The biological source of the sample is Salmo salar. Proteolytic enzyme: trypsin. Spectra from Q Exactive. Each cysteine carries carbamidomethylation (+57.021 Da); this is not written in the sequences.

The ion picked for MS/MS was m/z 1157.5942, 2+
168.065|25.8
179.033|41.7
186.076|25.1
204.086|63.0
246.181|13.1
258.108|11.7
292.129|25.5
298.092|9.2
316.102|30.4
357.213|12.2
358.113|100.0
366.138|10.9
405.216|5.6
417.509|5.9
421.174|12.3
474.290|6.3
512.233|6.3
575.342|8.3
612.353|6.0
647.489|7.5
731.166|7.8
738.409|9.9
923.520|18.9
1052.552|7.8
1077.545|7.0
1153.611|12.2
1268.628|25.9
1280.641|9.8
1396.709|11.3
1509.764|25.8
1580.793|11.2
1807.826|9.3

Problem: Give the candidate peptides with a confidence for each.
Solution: LLYQESALQDTEGKYTVEVK 99%

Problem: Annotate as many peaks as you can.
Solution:
y2	246.181
y3-H2O	357.213
internal LYQ	405.216
internal YQE	421.174
y4	474.290
y5	575.342
y6	738.409
y8	923.520
y9	1052.552
y10	1153.611
y11	1268.628
y12	1396.709
y13	1509.764
y14	1580.793

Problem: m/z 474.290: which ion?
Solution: m/z 474.290 is y4: the last 4 residues (VEVK), charge 1+.

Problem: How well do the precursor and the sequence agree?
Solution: The calculated value is m/z 1157.5943, and the resulting error is -0.1 ppm.